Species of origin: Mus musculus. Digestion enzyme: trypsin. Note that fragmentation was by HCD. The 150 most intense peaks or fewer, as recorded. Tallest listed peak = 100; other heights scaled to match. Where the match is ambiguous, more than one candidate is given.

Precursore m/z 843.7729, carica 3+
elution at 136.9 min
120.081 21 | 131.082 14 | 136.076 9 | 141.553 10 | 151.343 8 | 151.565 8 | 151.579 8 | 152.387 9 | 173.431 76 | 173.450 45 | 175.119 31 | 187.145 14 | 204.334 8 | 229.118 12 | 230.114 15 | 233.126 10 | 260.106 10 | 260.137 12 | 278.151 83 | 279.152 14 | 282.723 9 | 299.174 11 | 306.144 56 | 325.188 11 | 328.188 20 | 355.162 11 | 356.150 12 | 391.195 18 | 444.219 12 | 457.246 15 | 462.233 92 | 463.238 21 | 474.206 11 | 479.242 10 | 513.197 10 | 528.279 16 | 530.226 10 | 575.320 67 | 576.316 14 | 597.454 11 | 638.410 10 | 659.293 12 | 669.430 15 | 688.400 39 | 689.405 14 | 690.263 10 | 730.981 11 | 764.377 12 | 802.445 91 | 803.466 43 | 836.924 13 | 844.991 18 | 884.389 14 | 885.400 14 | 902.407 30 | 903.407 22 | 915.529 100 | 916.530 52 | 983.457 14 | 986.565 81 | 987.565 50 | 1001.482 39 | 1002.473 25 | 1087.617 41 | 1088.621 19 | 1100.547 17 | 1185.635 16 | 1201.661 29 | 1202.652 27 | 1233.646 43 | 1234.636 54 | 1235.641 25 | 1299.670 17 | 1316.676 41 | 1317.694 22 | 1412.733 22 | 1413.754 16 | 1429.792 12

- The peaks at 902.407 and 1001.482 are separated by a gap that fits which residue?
  The spacing of 99.075 matches valine (V), whose residue mass is 99.068.

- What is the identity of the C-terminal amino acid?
  It is arginine (R).

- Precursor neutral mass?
  By the relation M = (m/z − 1.00728) × 3, M is 2528.297 Da.

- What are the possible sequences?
  * LTQNADC(+57.02)VVVLDNTALNLIATDR: 0.99

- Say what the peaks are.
  y1	175.119
a2	187.145
internal LD	229.118
internal TQ	230.114
internal C(+57.02)V	260.106
internal ALN	299.174
b3-18	325.188
internal VLD	328.188
y3	391.195
y4-18	444.219
b4	457.246
y4	462.233
y4 M+1	463.238
internal DC(+57.02)VV	474.206
b5	528.279
y5	575.320
y6	688.400
y6 M+1	689.405
y7	802.445
b8-18	884.389
b8-18 M+1	885.400
b8	902.407
b8 M+1	903.407
y8	915.529
y8 M+1	916.530
b9-18	983.457
y9	986.565
y9 M+1	987.565
b9	1001.482
y10	1087.617
y10 M+1	1088.621
b10	1100.547
y11	1201.661
y12-17	1299.670
y12	1316.676
y13-17	1412.733

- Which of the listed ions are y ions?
  y1, y3, y4, y5, y6, y7, y8, y9, y10, y11 and y12.

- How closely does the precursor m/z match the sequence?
  The expected m/z is 843.7708, making the error +2.5 ppm.

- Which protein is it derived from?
  Tubulin gamma-1 chain (Tubg1, P83887), residues 195 to 217.